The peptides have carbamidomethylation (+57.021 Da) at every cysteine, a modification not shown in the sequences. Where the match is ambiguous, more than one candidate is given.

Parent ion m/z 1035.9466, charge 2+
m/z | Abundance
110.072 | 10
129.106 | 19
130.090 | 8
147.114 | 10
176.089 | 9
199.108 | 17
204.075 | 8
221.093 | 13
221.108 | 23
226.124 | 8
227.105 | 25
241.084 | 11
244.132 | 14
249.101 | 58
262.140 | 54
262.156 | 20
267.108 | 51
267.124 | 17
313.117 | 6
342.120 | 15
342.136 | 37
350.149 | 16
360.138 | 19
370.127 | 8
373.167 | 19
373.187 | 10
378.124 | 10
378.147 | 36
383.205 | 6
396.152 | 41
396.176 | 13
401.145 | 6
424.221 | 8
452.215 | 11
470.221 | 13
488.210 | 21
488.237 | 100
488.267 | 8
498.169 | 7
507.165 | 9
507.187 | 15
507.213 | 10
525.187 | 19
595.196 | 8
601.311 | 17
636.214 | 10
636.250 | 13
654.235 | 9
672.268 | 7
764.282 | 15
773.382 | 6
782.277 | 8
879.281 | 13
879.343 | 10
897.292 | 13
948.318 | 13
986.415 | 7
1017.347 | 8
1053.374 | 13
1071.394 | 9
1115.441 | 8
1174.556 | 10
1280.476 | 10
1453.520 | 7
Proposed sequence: EHEEEQDSSLNTALPEDK (99%)
Modified residues: none | Molecular formula: C84H131N23O38 | Calculated mass: 2069.9025 Da | Error: -11.5 ppm
Matched peaks:
y1	147.11
y2	262.14
y4	488.24
y5	601.31
y7	773.38
y11	1174.56
b2	267.11
b3	396.15
b4	525.19
b5	654.24
b6	782.28
b7	897.29
b9	1071.39
y1-NH3	130.09
y2-H2O	244.13
y3-H2O	373.17
y4-H2O	470.22
b2-H2O	249.10
b3-H2O	378.15
b4-H2O	507.19
b5-H2O	636.21
b6-H2O	764.28
b7-H2O	879.28
b9-H2O	1053.37
b11-H2O	1280.48
b13-NH3	1453.52
internal PE-CO	199.11
internal PE	227.11
Imm-H	110.07

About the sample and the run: Experimental condition: organism: Helicobacter pylori. Proteins were digested with trypsin.